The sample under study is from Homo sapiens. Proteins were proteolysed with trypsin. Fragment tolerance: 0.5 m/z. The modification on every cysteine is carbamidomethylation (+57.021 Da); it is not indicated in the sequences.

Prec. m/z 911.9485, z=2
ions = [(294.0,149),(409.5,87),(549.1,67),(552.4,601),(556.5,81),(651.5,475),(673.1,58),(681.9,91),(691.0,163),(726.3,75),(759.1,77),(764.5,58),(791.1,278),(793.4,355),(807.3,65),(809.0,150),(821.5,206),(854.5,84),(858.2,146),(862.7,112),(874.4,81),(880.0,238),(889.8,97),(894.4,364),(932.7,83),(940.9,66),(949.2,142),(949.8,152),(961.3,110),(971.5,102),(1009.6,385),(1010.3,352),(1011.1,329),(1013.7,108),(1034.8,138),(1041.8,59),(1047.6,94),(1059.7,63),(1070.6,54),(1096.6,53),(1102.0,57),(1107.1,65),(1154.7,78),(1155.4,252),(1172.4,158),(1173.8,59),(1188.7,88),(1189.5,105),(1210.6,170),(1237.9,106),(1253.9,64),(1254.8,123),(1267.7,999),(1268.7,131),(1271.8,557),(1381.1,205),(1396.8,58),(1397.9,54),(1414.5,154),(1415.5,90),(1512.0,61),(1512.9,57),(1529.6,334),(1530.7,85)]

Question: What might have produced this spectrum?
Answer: LEAELGNM[Oxidation]QGLVE[Methyl]DFK
Confidence in the match: probable
Other contenders: none

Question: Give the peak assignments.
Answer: 294.0 = y2, 409.5 = y3, 549.1 = y9++, 552.4 = y4, 556.5 = b5, 651.5 = y5, 681.9 = y12-H2O++, 691.0 = y12++, 764.5 = y6, 791.1 = y14++, 821.5 = y7, 874.4 = b8, 949.8 = y8, 1059.7 = b10, 1096.6 = y9, 1154.7 = b11-H2O, 1172.4 = b11, 1210.6 = y10, 1253.9 = b12-H2O, 1254.8 = b12-NH3, 1267.7 = y11, 1268.7 = y11 isotope, 1271.8 = b12, 1396.8 = b13-H2O, 1529.6 = b14, 1530.7 = b14 isotope

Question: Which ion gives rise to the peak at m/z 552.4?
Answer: That peak, m/z 552.4, is y4: the last 4 residues (EDFK), charge 1+.

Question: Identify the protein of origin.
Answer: Keratin, type II cytoskeletal 8 (KRT8, P05787), residues 161 to 176.

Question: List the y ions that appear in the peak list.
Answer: y2, y3, y4, y5, y6, y7, y8, y9, y10, y11, y12 and y14.

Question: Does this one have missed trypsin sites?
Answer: None.